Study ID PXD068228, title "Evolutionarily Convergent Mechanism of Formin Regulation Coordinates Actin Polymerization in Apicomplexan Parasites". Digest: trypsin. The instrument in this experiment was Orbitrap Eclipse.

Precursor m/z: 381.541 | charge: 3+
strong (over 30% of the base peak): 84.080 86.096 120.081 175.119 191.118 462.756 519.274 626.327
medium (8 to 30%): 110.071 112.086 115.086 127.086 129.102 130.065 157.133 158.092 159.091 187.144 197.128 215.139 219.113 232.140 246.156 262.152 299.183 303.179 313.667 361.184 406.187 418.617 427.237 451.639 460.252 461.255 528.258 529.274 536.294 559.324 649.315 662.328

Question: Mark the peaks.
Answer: 175.119 is y1 +R, 232.140 is y2 +G, 303.179 is y3 +A, 529.274 is y5 +PE, 626.327 is y6 +P, 313.667 is y6++, 427.237 is y8++ +AR, 462.756 is y9++ +A, 536.294 is y10++ +F, 219.113 is b2 +AF, 361.184 is b4 +AA, 158.092 is y1-NH3, 191.118 is a2, 262.152 is a3, 299.183 is int AAR, 112.086 is R-NH3 immonium, 120.081 is F immonium

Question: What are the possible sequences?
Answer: AFAARPPEAGR (prob. 99%)

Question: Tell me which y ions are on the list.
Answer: y1, y2, y3, y5, y6, y8, y9 and y10.

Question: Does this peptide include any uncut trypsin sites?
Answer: It has none.

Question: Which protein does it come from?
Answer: NUP210 Ig-like domain-containing protein (TGME49_297745, S8GJZ6), residues 2558 to 2568.